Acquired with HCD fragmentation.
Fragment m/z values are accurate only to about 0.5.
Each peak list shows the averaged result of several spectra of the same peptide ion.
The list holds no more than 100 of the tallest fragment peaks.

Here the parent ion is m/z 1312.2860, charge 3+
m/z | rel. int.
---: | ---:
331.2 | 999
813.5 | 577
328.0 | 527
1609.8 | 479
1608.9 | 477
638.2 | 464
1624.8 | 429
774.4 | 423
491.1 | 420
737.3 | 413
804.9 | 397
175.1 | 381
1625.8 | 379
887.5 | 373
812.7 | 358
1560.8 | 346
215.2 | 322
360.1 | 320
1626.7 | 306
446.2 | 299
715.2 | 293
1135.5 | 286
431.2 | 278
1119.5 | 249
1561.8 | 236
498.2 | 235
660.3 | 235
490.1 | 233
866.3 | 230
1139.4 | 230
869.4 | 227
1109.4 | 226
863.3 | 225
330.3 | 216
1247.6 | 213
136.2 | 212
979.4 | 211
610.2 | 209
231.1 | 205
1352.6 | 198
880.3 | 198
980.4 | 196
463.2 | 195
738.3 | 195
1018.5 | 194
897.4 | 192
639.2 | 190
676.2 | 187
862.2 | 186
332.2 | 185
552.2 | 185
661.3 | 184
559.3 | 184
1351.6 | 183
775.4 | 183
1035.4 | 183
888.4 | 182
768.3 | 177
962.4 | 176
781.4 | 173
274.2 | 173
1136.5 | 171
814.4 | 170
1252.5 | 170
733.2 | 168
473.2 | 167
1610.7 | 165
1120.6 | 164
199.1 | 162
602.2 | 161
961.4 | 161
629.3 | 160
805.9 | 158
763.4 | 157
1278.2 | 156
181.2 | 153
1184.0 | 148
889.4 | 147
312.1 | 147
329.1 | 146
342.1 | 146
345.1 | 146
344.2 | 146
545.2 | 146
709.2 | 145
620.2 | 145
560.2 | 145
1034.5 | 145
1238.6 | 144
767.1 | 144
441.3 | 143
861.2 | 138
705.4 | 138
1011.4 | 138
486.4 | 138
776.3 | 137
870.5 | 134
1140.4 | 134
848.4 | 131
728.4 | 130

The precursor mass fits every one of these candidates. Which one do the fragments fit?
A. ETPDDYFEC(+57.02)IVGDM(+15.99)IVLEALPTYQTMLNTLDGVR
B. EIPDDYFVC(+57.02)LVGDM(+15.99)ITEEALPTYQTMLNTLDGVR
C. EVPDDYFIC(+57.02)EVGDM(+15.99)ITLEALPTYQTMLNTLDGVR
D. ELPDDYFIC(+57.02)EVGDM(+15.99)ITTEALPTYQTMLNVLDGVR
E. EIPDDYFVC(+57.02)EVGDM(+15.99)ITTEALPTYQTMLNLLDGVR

The answer is B. Per candidate, the matched b and y ions number 21 for A, 25 for B, 23 for C, 8 for D and 10 for E.

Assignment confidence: 0.90
Close rivals: EIPDDYFVC(+57.02)LVGDMITEEALPTYQTM(+15.99)LNTLDGVR, 0.10
Peaks accounted for (first sequence): 331.2 [y3] | 1609.8 [y14 13C] | 1608.9 [y14] | 774.4 [y7] | 804.9 [y14²⁺] | 175.1 [y1] | 887.5 [y8] | 215.2 [a2] | 446.2 [y4] | 1119.5 [y10] | 660.3 [y6] | 869.4 [y8-H2O] | 1247.6 [y11] | 136.2 [imm Y] | 979.4 [b8] | 880.3 [b7] | 1018.5 [y9] | 559.3 [y5] | 1351.6 [b11] | 775.4 [y7 13C] | 888.4 [y8 13C] | 274.2 [y2] | 1252.5 [b10] | 733.2 [b6] | 1120.6 [y10 13C] | 961.4 [b8-H2O or y17²⁺] | 870.5 [y8-H2O 13C]